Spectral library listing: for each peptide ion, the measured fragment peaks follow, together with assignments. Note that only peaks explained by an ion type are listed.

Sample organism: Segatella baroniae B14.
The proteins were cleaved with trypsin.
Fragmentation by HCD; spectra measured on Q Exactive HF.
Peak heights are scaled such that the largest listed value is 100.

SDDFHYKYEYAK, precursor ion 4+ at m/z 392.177
	Peak: 110.072, Intensity: 56 [imm H]
	Peak: 120.081, Intensity: 46 [imm F]
	Peak: 129.102, Intensity: 73 [y1-18]
	Peak: 130.086, Intensity: 37 [y1-17]
	Peak: 136.076, Intensity: 100 [imm Y]
	Peak: 147.113, Intensity: 42 [y1]
	Peak: 175.072, Intensity: 12 [a2]
	Peak: 185.056, Intensity: 28 [b2-18]
	Peak: 203.067, Intensity: 19 [b2]
	Peak: 218.150, Intensity: 25 [y2]
	Peak: 367.851, Intensity: 8 [y8^3+]
	Peak: 381.212, Intensity: 29 [y3]
	Peak: 400.161, Intensity: 15 [DFH internal]
	Peak: 448.198, Intensity: 10 [FHY internal]
	Peak: 455.220, Intensity: 8 [y10^3+]
	Peak: 482.744, Intensity: 10 [y7^2+]
	Peak: 492.246, Intensity: 12 [y4-18]
	Peak: 510.255, Intensity: 20 [y4]
	Peak: 515.188, Intensity: 13 [DDFH internal]
	Peak: 551.273, Intensity: 31 [y8^2+]
	Peak: 624.806, Intensity: 9 [y9^2+]
	Peak: 673.320, Intensity: 37 [y5]
	Peak: 801.415, Intensity: 14 [y6]
	Peak: 964.480, Intensity: 18 [y7]
Probability correct: 0.99

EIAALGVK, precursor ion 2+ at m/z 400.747
	Peak: 72.081, Intensity: 15 [imm V]
	Peak: 84.045, Intensity: 7 [imm E-18]
	Peak: 84.081, Intensity: 6 [imm K-17]
	Peak: 86.097, Intensity: 100 [imm L/I]
	Peak: 102.055, Intensity: 5 [a1]
	Peak: 115.087, Intensity: 11 [AA-28 internal]
	Peak: 129.102, Intensity: 16 [y1-18]
	Peak: 130.086, Intensity: 8 [y1-17]
	Peak: 143.082, Intensity: 10 [AA internal]
	Peak: 147.113, Intensity: 28 [y1]
	Peak: 157.097, Intensity: 1 [GV internal]
	Peak: 215.139, Intensity: 43 [a2]
	Peak: 225.123, Intensity: 8 [b2-18]
	Peak: 228.170, Intensity: 1 [y2-18]
	Peak: 242.150, Intensity: 4 [ALG internal]
	Peak: 243.133, Intensity: 3 [b2]
	Peak: 246.181, Intensity: 7 [y2]
	Peak: 256.166, Intensity: 2 [IAA internal]
	Peak: 279.684, Intensity: 2 [y6^2+]
	Peak: 296.160, Intensity: 27 [b3-18]
	Peak: 303.202, Intensity: 36 [y3]
	Peak: 313.187, Intensity: 11 [AALG internal]
	Peak: 341.219, Intensity: 3 [ALGV internal]
	Peak: 367.194, Intensity: 6 [b4-18]
	Peak: 416.287, Intensity: 33 [y4]
	Peak: 487.324, Intensity: 24 [y5]
	Peak: 558.361, Intensity: 48 [y6]
Probability correct: 0.99